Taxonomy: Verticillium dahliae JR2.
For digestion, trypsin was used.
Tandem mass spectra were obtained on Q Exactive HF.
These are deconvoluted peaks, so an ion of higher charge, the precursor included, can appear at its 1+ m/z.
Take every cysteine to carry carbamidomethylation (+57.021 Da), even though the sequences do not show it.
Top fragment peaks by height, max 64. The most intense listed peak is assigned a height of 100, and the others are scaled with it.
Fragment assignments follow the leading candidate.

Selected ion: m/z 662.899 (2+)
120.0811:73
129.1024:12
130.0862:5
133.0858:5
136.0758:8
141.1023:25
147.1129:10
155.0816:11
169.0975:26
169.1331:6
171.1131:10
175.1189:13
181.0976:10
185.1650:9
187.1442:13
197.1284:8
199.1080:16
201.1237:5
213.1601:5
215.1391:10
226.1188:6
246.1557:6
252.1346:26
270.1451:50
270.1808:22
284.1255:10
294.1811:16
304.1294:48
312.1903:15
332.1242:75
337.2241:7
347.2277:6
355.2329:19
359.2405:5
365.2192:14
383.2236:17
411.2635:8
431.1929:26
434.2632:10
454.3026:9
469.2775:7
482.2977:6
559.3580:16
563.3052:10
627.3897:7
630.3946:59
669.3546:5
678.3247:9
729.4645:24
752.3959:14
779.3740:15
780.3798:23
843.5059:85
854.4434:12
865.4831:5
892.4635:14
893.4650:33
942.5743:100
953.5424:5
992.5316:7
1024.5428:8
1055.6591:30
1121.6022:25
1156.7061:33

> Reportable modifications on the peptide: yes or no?
No modification to report.

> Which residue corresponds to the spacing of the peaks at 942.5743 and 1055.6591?
The separation is 113.0848, consistent with leucine or isoleucine (L/I) at residue mass 113.0841.

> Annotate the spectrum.
141.1023 (a2) | 169.0975 (b2) | 171.1131 (VA internal) | 175.1189 (y1) | 181.0976 (PT-H2O internal) | 185.1650 (IV-CO internal) | 187.1442 (TI-CO internal) | 197.1284 (TI-H2O internal) | 199.1080 (PT internal) | 201.1237 (SI internal) | 213.1601 (IV internal) | 215.1391 (TI internal) | 246.1557 (y2) | 252.1346 (b3-H2O) | 270.1451 (b3) | 294.1811 (PTI-H2O internal) | 312.1903 (PTI internal) | 359.2405 (y3) | 365.2192 (b4-H2O) | 411.2635 (PTIV internal) | 454.3026 (a5) | 482.2977 (b5) | 559.3580 (y5) | 627.3897 (y12 2+) | 630.3946 (y6) | 729.4645 (y7) | 843.5059 (y8) | 942.5743 (y9) | 1055.6591 (y10) | 1156.7061 (y11)

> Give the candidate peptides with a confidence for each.
APTIVNVASILAR, 0.99

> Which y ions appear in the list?
y1, y2, y3, y5, y6, y7, y8, y9, y10, y11 and y12.